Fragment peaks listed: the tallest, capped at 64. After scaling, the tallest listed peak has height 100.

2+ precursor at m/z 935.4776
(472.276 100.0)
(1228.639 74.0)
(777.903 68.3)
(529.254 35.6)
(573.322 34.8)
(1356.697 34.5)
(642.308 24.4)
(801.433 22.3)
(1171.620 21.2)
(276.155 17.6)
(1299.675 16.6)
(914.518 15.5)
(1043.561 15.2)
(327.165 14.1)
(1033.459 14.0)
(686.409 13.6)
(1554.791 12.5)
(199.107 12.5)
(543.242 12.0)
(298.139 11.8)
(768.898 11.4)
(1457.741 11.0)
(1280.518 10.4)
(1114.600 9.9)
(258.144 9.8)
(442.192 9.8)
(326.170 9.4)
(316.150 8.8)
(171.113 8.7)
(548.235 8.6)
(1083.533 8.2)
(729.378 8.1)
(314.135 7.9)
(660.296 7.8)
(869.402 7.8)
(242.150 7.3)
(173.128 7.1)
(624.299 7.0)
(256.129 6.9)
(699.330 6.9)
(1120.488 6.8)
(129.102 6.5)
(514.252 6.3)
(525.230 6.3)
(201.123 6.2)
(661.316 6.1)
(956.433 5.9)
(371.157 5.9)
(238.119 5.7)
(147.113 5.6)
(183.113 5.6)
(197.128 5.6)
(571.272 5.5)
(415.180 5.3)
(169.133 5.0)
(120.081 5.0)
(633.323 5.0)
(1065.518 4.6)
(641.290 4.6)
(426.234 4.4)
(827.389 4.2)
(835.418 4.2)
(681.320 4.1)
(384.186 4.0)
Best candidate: VTDPTGAGGAEIDITPVEK (firm)
Elemental formula: C80H132N20O31
Theoretical neutral mass: 1868.9367 Da
Precursor error: +2.1 ppm
Bonds covered: 16 of 18
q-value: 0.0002
From protein: Low-temperature-induced 65 kDa protein (LOC100801440, K7MID0)
Location: 205-223
Organism: Glycine max
Order not fixed by the main ion series: V1-T2, P16-V17
Fragment matches: 147.11 y1; 276.16 y2; 472.28 y4; 573.32 y5; 686.41 y6; 801.43 y7; 914.52 y8; 1043.56 y9; 1114.60 y10; 1171.62 y11; 1228.64 y12; 1299.68 y13; 1356.70 y14; 1457.74 y15; 729.38 y15^2+; 1554.79 y16; 777.90 y16^2+; 835.42 y17^2+; 201.12 b2; 316.15 b3; 514.25 b5; 571.27 b6; 642.31 b7; 699.33 b8; 827.39 b10; 956.43 b11; 129.10 y1-H2O; 258.14 y2-H2O; 768.90 y16-H2O^2+; 183.11 b2-H2O; 298.14 b3-H2O; 624.30 b7-H2O; 681.32 b8-H2O; 173.13 a2; 169.13 internal PV-CO; 171.11 internal PT-CO; 197.13 internal PV; 199.11 internal PT; 238.12 internal PTG-H2O; 256.13 internal PTG; 314.14 internal TDP; 326.17 internal PVE; 327.17 internal PTGA; 371.16 internal DPTG; 384.19 internal PTGAG; 415.18 internal TDPT

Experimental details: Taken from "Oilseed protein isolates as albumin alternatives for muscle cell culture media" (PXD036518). Sample conditions: organism: Glycine max; material: soybean protein isolate; extract: alkaline extraction, acid precipitation, soluble at pH 7.2, ultrafiltration 3 kDa. Protein cleavage by trypsin. The fragmentation method was HCD, and the measurements were made on Orbitrap Exploris 480.